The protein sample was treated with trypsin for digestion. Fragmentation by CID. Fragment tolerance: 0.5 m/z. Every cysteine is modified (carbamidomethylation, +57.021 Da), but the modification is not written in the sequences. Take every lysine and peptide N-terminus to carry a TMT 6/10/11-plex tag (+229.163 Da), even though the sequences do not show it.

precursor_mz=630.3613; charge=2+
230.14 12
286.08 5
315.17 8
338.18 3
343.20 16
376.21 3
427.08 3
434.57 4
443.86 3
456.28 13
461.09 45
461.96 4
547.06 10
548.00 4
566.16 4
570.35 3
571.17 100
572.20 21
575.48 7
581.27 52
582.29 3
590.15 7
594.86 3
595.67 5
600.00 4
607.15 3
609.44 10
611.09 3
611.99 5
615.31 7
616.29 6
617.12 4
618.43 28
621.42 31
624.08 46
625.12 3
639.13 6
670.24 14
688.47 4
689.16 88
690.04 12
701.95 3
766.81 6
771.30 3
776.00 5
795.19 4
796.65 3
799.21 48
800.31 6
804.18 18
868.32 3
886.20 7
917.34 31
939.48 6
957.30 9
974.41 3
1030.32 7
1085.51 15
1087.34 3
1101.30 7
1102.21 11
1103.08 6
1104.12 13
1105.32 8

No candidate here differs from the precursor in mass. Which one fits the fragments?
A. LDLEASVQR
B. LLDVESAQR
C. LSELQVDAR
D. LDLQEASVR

The answer is B, LLDVESAQR.

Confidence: very strong
Matched peaks:
ion	m/z
a_1	315.17
b_1	343.20
b_2	456.28
y_4	461.09
y_4 iso1	461.96
b_3	571.17
b_3 iso1	572.20
y_5	590.15
parent-18^2	621.42
b_4	670.24
y_6	689.16
y_6 iso1	690.04
a_5	771.30
b_5	799.21
b_5 iso1	800.31
y_7	804.18
b_6-18	868.32
b_6	886.20
y_8	917.34
b_7-18	939.48
b_7	957.30
b_8	1085.51